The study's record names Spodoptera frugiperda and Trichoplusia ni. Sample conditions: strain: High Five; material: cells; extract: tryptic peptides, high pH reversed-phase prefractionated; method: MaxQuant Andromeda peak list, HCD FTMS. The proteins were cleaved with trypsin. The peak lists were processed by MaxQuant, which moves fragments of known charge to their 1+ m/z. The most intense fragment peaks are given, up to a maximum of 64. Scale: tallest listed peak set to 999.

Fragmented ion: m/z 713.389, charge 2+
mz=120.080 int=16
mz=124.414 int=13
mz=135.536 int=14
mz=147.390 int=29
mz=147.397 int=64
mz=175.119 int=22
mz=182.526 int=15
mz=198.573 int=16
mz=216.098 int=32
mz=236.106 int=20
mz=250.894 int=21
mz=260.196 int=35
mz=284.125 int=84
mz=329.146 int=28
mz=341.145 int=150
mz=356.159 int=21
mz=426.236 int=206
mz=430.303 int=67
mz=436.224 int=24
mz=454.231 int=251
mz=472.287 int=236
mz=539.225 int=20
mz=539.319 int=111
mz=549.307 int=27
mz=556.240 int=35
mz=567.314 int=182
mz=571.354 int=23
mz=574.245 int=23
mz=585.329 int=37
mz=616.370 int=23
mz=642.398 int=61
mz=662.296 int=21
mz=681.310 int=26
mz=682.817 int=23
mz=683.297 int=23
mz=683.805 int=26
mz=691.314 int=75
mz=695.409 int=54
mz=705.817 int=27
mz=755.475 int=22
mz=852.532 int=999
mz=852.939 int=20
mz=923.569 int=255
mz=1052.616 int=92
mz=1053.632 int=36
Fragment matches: y_1 +R (175.119); y_4 +PLS (472.287); y_5 +V (571.354); y_6 +A (642.398); y_7 +I (755.475); y_8 +P (852.532); y_9 +A (923.569); y_10 +E (1052.616); b_6 (574.245); b_4-H2O (356.159); b_6-H2O (556.240); int SQ (216.098); int QEA (329.146)
Proposed peptides:
#1 TGSQEAPIAVPLSR (confidence 99%)
Formula: C61H104N18O21 | Calculated monoisotopic mass: 1424.7623 Da | Cleavages seen: 8 of 13 | Observed mass: 1424.763 Da | Order not shown by the fragments: T1-Q4, P11-S13